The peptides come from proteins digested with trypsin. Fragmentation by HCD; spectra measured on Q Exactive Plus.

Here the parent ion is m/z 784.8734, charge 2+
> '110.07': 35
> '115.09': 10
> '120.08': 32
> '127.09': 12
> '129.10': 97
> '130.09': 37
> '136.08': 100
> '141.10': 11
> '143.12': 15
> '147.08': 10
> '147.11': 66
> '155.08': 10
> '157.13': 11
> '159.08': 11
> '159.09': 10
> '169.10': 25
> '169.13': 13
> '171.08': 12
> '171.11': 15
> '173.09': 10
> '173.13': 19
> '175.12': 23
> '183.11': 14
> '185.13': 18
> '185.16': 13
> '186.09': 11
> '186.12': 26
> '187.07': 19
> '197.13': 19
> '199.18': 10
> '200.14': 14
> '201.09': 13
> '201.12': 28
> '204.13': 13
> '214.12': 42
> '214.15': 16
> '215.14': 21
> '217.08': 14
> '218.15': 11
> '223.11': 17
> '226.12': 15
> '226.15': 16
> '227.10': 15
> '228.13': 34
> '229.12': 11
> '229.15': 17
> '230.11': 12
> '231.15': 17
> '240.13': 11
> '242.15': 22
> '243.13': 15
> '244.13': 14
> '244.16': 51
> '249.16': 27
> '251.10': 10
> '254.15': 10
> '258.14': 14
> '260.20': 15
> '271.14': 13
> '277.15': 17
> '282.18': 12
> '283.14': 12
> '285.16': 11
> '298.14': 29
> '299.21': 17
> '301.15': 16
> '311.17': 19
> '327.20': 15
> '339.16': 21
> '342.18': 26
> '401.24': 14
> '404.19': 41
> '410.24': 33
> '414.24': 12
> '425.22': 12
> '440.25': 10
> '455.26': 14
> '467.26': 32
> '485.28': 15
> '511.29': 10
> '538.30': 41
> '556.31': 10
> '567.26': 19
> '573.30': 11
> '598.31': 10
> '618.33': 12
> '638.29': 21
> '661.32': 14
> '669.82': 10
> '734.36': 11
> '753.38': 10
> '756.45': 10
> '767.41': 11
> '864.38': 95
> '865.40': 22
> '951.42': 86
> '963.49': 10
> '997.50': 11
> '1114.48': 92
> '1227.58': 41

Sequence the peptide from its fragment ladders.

Since the precursor at m/z 784.8734 has charge 2+, its neutral mass is 1567.732 Da.

With water plus a proton (19.018) as the starting point, the y ladder from the C-terminus reads:
y1 147.11: +128.09 = K
y2 244.16: +97.05 = P
y3 404.19: +160.03 = C(+57.02)
y4 567.26: +163.07 = Y
y5 638.29: +71.03 = A
y7 864.38: +226.09 = a gap that may be E + P (this step gives no order)
y8 951.42: +87.04 = S
y9 1114.48: +163.06 = Y
y10 1227.58: +113.10 = L/I
From the last y ion up to MH+: 341.16 = unidentified residues

b fragments, read from the N-terminus, starting with one proton (1.007):
b(n) 214.12: +213.11 = a gap that may be G + R, or N + V (this step gives no order)
b(n) 342.18: +128.06 = Q
b(n) 455.26: +113.08 = L/I
b(n) 618.33: +163.07 = Y

Partial sequence: <gap 213.11>QLYS<gap 226.09>AYC[Carbamidomethyl]PK. L is written for L/I.

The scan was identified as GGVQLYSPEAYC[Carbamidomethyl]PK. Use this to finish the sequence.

213.11 Da is GGV, whose residues add up to 213.111.
226.09 Da is PE, whose residues add up to 226.095.
Calculated mass 1567.734 Da; observed 1567.732 Da.

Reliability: 99%
Labelled peaks: 129.10 [y1-H2O] | 130.09 [y1-NH3] | 136.08 [imm. Y] | 147.11 [y1] | 186.12 [a3] | 214.12 [b3] | 226.15 [y2-H2O] | 244.16 [y2] | 285.16 [int GVQ] | 298.14 [int PEA] | 342.18 [b4] | 404.19 [y3] | 455.26 [b5] | 567.26 [y4] | 618.33 [b6] | 638.29 [y5] | 864.38 [y7] | 951.42 [y8] | 1114.48 [y9] | 1227.58 [y10]